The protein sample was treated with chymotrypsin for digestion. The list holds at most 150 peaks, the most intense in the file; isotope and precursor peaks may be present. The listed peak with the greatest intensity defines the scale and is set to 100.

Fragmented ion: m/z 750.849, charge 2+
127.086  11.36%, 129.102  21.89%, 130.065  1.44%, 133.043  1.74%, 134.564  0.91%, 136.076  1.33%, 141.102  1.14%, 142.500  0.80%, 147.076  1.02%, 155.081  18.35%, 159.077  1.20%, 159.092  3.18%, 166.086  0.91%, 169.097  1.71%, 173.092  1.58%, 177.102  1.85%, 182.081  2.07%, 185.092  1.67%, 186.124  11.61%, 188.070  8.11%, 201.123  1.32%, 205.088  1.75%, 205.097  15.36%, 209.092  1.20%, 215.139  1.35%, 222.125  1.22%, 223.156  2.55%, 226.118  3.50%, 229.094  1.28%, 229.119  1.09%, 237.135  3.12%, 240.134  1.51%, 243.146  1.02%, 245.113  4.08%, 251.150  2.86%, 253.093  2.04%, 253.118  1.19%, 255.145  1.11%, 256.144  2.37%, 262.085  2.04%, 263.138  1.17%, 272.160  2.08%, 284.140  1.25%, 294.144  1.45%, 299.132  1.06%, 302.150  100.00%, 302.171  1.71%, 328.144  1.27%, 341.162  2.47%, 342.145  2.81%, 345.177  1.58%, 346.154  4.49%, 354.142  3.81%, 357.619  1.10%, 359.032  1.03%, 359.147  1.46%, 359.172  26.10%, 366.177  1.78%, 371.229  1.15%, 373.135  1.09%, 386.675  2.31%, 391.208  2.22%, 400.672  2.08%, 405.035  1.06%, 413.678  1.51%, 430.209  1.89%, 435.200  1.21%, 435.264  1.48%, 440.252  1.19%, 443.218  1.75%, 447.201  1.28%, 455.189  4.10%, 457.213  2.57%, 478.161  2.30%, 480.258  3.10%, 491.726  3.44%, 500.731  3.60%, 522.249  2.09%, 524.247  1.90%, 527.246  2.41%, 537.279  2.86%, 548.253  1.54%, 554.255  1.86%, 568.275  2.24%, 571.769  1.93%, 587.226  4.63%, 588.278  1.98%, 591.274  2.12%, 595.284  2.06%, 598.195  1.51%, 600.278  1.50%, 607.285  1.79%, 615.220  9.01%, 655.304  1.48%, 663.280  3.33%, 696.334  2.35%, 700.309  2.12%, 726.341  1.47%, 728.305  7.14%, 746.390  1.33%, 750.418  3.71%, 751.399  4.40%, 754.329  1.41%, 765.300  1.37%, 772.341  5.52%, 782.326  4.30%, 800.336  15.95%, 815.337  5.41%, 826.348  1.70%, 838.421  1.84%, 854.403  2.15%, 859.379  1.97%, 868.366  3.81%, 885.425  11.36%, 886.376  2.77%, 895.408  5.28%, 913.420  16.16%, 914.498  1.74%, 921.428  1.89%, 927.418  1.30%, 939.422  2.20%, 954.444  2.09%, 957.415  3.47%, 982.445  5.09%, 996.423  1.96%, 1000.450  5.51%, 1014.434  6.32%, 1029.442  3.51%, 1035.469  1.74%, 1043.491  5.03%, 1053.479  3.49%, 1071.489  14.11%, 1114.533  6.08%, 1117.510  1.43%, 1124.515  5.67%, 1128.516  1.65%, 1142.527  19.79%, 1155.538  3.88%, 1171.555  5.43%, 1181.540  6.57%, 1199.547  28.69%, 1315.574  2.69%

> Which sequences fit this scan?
{"GKC[Carbamidomethyl]TTDHISAAGPW": "99%"}

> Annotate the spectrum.
int(GP-CO) 127.086
immonium C(cam) 133.043
int(GP) 155.081
int(SA) 159.077
immonium W 159.092
b2-NH3+ 169.097
b2+ 186.124
int(IS) 201.123
y1+ 205.097
int(HI-CO) 223.156
int(AGP) 226.118
int(HI) 251.150
int(DH) 253.093
int(C[Carbamidomethyl]T) 262.085
int(ISA) 272.160
y2-H2O+ 284.140
y2+ 302.150
b3-H2O+ 328.144
y3-H2O+ 341.162
b3+ 346.154
int(TDH) 354.142
y3+ 359.172
int(DHI) 366.177
b7++ 400.672
y4+ 430.209
b4+ 447.201
int(TTDH) 455.189
b8++ 457.213
int(C[Carbamidomethyl]TTD) 478.161
b9-H2O++ 491.726
b9++ 500.731
b10-H2O++ 527.246
b5+ 548.253
b11++ 571.769
y6+ 588.278
b12-H2O++ 591.274
b12++ 600.278
b6+ 663.280
a7+ 772.341
b7-H2O+ 782.326
b7+ 800.336
y8+ 838.421
a8+ 885.425
b8-H2O+ 895.408
b8+ 913.420
b9-H2O+ 982.445
b9+ 1000.450
a10+ 1043.491
b10-H2O+ 1053.479
b10+ 1071.489
a11+ 1114.533
b11-H2O+ 1124.515
b11+ 1142.527
y11+ 1155.538
a12+ 1171.555
b12-H2O+ 1181.540
b12+ 1199.547
y12+ 1315.574

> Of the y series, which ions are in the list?
y1, y2, y3, y4, y6, y8, y11 and y12.

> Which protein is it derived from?
Probable aconitate hydratase, mitochondrial (aco-2, P34455), residues 584 to 597.

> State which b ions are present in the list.
b2, b3, b4, b5, b6, b7, b8, b9, b10, b11 and b12.

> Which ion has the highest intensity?
m/z 302.150 represents y2+, namely the last 2 residues (PW), charge 1+.